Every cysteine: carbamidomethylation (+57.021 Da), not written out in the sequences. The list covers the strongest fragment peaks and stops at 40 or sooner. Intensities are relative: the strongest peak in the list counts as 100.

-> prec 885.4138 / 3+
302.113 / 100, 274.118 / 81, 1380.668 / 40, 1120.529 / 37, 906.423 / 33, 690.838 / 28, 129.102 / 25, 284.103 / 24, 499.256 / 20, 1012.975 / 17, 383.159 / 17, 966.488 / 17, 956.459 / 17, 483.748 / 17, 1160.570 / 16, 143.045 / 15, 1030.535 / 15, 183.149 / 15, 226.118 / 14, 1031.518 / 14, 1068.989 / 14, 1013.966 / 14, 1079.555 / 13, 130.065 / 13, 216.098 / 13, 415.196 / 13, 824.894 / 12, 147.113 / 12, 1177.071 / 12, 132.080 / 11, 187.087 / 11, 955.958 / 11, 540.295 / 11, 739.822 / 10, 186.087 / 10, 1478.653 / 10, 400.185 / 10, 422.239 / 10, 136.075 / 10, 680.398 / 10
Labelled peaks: 129.102 y1-H2O | 136.075 Imm-Y | 147.113 y1 | 216.098 int SQ | 274.118 a2 | 284.103 b2-H2O | 302.113 b2 | 415.196 b3 | 422.239 y3 | 824.894 y13 2+ | 906.423 y14 2+ | 955.958 y15 2+ | 956.459 y15 2+ 13C | 1012.975 y16 2+ | 1031.518 y8 | 1120.529 y18 2+ | 1160.570 y9 | 1177.071 y19 2+
Top hit: DWLSQNVYTCQVEHNKETFQK - 0.99
PTMs: only the fixed ones
Formula: C116H172N32O38S
Error: -1.3 ppm
Matched intensity: 57%
Backbone bonds with an ion: 10 of 20
Observed mass: 2653.220 Da
Order taken from the database: D1-W2, S4-Q5, T9-V12, H14-T18, F19-Q20

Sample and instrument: Digestion was done with trypsin. MS/MS acquired on Orbitrap Exploris 480.